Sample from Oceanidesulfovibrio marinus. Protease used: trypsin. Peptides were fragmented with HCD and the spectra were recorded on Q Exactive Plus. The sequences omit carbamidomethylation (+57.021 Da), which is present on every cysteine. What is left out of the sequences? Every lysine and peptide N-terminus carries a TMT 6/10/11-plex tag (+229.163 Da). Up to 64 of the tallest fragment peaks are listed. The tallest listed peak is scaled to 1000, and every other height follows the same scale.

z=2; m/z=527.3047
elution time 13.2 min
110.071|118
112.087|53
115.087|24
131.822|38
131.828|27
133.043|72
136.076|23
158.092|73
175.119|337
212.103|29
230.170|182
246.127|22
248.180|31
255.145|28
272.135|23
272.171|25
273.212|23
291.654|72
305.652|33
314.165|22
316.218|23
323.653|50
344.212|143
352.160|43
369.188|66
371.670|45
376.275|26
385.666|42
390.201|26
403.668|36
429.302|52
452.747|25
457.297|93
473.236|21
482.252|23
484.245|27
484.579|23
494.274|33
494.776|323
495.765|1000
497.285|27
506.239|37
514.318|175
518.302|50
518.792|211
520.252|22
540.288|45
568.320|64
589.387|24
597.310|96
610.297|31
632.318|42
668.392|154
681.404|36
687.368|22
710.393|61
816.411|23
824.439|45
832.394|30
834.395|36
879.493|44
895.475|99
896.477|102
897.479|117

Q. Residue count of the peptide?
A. It contains 8 residues.

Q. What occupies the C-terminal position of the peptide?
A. R (arginine).

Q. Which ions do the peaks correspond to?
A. y1 +R at 175.119 | y5 at 540.288 | y6 +G at 597.310 | y7 +L at 710.393 | b1 +N at 344.212 | b2 +L at 457.297 | b3 +G at 514.318 | b5 +PG at 668.392 | b7 +PN at 879.493 | y1-NH3 at 158.092 | y2-NH3 at 272.135 | y3-NH3 at 369.188 | a1 at 316.218 | a2 at 429.302 | prec-H2O++ at 518.302 | prec-NH3++ at 518.792 | internal GPG at 212.103 | R-NH3 immonium at 112.087 | cleaved tag at 230.170

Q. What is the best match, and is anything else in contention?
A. NLGPGPNR
Match confidence: 0.99
Not ruled out: -

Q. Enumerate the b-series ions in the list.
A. b1, b2, b3, b5 and b7.

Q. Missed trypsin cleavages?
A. It has none.